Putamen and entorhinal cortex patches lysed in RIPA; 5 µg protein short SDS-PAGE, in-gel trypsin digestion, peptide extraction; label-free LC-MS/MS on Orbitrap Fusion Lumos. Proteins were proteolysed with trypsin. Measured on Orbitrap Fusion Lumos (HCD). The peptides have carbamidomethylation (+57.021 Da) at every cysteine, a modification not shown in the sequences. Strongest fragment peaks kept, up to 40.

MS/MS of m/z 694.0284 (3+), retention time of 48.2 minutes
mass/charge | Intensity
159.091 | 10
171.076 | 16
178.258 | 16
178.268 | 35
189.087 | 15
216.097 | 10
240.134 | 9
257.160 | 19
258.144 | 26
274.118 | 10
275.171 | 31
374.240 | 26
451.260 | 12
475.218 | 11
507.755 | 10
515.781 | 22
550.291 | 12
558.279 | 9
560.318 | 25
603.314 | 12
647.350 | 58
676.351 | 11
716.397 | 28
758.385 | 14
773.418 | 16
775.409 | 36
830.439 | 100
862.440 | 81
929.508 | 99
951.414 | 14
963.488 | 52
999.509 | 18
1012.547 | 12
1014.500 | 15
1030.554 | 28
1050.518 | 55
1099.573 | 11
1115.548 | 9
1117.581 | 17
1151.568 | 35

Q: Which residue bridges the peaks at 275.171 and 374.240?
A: Observed 99.069, residue mass 99.068, matched to valine (V).

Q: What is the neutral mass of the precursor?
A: By the relation M = (m/z − 1.00728) × 3, M is 2079.063 Da.

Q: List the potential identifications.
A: KPTEFIGGVTSTSQSWVQK
P(correct): 0.99

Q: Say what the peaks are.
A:
Imm-W: 159.091
internal-TS-H2O: 171.076
internal-TS: 189.087
internal-SQ: 216.097
y(2)-H2O: 257.160
y(2)-NH3: 258.144
internal-SW: 274.118
y(2): 275.171
y(3): 374.240
internal-PTEF: 475.218
b(10)++: 515.781
b(11)-H2O++: 550.291
y(4): 560.318
b(5): 603.314
y(5): 647.350
b(6): 716.397
y(6)-NH3: 758.385
b(7): 773.418
y(6): 775.409
b(8): 830.439
y(7): 862.440
b(9): 929.508
y(8): 963.488
b(10)-H2O: 1012.547
b(10): 1030.554
y(9): 1050.518
b(11)-H2O: 1099.573
b(11): 1117.581
y(10): 1151.568

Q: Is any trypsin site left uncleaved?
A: The peptide contains none.

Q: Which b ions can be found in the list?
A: b5, b6, b7, b8, b9, b10 and b11.